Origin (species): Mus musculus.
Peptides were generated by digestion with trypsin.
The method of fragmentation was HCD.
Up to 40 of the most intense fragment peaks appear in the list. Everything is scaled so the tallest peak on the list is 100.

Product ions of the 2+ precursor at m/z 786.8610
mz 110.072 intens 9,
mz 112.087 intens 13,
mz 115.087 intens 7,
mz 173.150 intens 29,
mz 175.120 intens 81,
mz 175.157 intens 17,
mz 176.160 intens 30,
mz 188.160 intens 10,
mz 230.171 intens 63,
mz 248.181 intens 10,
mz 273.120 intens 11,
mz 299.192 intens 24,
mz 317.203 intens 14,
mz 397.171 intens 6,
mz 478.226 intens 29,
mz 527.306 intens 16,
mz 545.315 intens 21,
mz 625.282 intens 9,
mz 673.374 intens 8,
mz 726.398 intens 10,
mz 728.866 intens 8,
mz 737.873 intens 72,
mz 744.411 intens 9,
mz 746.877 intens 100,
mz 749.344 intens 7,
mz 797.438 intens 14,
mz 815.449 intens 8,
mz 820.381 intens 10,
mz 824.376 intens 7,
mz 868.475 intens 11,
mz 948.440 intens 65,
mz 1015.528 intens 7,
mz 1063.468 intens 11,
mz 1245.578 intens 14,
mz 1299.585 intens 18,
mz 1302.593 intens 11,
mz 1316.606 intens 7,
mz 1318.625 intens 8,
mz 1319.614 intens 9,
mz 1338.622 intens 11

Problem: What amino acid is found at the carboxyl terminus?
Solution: R = arginine.

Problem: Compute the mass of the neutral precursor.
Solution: Subtract 1.00728 from the m/z and multiply the result by 2: 1571.707 Da.

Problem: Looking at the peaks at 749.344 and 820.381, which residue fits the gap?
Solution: A gap of 71.037 fits alanine (A), residue mass 71.037.

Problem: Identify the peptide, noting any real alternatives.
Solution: (tmt)-S(ph)LDGAAAAESTDR 0.99

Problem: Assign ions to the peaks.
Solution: 175.120 -> y(1), 478.226 -> y(4), 749.344 -> y(7), 820.381 -> y(8), 948.440 -> y(10), 1063.468 -> y(11), 397.171 -> b(1), 625.282 -> b(3), 824.376 -> b(6), 273.120 -> y(2)-NH3, 527.306 -> b(3)-H3PO4, 726.398 -> b(6)-H3PO4, 797.438 -> b(7)-H3PO4, 868.475 -> b(8)-H3PO4, 737.873 -> precursor-H3PO4++, 112.087 -> imm(R-NH3), 230.171 -> cleaved tag